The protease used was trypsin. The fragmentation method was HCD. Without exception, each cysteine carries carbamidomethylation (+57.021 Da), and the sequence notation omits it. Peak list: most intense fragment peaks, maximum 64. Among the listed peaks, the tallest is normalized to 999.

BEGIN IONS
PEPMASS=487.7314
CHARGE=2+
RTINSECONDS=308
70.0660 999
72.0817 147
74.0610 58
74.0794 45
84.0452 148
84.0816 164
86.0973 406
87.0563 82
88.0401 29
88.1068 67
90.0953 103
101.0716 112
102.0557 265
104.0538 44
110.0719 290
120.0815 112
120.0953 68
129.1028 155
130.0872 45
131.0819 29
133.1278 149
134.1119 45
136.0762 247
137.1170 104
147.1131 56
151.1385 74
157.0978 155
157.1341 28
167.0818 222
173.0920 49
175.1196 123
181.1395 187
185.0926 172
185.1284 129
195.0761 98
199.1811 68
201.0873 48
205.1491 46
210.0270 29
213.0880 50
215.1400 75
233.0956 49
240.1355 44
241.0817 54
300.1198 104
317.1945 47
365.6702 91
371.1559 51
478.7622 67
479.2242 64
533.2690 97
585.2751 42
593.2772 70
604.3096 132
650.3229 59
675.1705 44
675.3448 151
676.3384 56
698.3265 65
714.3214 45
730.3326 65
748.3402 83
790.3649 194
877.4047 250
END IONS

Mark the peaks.
  175.1196 y1
  317.1945 y3
  533.2690 y5
  604.3096 y6
  675.3448 y7
  790.3649 y8
  877.4047 y9
  185.0926 b2
  300.1198 b3
  371.1559 b4
  167.0818 b2-H2O
  157.0978 a2
  479.2242 p-NH3^2+
  70.0660 immonium P
  84.0452 immonium E-H2O
  88.0401 immonium D
  102.0557 immonium E

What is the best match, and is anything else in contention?
PSDAASEAAR
Certainty: 0.99

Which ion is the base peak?
The m/z 70.0660 peak is immonium P, meaning the immonium ion of proline.

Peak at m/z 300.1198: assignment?
The ion observed at m/z 300.1198 is b3. It represents the first 3 residues (PSD), charge 1+.

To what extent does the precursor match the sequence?
The m/z should be 487.7305 in theory, so the error is +1.8 ppm.